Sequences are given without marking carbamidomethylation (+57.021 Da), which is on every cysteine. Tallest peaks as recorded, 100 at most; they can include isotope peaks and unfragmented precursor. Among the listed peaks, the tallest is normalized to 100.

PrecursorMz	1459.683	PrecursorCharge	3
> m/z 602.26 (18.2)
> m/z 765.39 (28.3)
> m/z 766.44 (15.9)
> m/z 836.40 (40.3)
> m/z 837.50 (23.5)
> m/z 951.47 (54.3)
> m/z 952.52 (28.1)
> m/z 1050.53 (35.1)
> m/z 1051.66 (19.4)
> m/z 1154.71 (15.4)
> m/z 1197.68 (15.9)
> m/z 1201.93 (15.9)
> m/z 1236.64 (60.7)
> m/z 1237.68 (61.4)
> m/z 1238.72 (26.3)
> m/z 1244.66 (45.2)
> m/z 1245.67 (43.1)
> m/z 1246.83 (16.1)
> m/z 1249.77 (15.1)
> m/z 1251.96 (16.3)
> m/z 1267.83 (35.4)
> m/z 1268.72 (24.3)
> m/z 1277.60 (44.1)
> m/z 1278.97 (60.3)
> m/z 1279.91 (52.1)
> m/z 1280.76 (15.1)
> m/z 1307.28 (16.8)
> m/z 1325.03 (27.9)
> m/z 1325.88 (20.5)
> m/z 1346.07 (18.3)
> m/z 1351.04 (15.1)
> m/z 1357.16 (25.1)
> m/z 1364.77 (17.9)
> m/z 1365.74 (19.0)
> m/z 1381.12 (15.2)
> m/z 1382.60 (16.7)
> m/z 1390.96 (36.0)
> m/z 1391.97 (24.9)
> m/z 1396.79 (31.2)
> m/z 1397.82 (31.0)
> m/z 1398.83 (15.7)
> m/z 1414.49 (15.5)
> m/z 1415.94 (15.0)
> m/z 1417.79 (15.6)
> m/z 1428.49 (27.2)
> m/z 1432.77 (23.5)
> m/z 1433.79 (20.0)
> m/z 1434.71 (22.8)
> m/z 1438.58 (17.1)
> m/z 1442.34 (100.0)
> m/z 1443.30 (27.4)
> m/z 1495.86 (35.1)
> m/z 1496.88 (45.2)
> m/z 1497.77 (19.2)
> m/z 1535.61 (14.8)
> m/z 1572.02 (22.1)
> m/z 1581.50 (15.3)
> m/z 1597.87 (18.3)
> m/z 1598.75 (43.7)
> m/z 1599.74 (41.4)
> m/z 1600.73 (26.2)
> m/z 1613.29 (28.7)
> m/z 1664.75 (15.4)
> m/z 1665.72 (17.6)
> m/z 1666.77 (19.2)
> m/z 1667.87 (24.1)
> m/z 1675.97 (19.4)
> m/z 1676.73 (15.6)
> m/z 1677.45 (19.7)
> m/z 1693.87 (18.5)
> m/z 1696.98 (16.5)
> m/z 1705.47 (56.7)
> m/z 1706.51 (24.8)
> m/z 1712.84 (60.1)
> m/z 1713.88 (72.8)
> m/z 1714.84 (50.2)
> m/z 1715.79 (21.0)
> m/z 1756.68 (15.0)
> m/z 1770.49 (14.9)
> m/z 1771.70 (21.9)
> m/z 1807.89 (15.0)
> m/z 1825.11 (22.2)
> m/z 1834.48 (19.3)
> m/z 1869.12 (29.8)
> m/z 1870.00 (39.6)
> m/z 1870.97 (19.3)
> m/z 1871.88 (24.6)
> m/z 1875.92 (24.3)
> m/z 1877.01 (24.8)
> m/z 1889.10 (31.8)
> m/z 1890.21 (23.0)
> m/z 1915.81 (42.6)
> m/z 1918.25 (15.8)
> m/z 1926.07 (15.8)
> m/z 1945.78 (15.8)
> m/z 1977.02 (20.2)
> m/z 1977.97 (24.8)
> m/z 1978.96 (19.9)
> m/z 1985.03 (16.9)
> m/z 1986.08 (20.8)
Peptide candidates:
1. EVADIIAQEGKLEVTCDLCQQTYNFSQGEVDAYLDAQR	very high, 99%
Modifications: only the fixed ones; Chemical formula: C186H290N50O68S2; Calculated monoisotopic mass: 4376.0213 Da; Intensity explained: 35%; Bond coverage: 19 of 37; Neutral mass: 4376.027 Da; Stretches of unproven order: E1-I6, A7-K11, C16-D17, C19-Q21, F25-S26, G28-E29, L34-R38
Assignments: 602.26 = y5; 765.39 = y6; 836.40 = y7; 951.47 = y8; 1050.53 = y9; 1236.64 = y11; 1364.77 = y12; 1598.75 = y14; 1712.84 = y15; 1875.92 = y16; 1977.02 = y17; 1390.96 = y23^2; 1869.12 = y32^2; 1154.71 = b11; 1267.83 = b12; 1396.79 = b13; 1495.86 = b14; 1871.88 = b17; 1985.03 = b18; 1251.96 = b22^2; 1713.88 = b30^2; 1434.71 = y13-NH3; 1249.77 = b12-H2O; 766.44 = y6 iso1; 837.50 = y7 iso1; 1051.66 = y9 iso1; 1268.72 = b12 iso1; 1365.74 = y12 iso1; 1397.82 = b13 iso1; 1877.01 = y16 iso1; 1977.97 = y17 iso1; 1986.08 = b18 iso1

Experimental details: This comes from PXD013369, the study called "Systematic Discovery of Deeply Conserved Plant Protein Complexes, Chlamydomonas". Derived from Chlamydomonas reinhardtii. Sample conditions: run type: fraction series; material: whole cells; fraction: 50. Enzyme used for proteolysis: trypsin. MS2 fragmentation method: CID. Fragment m/z values are accurate only to about 0.5.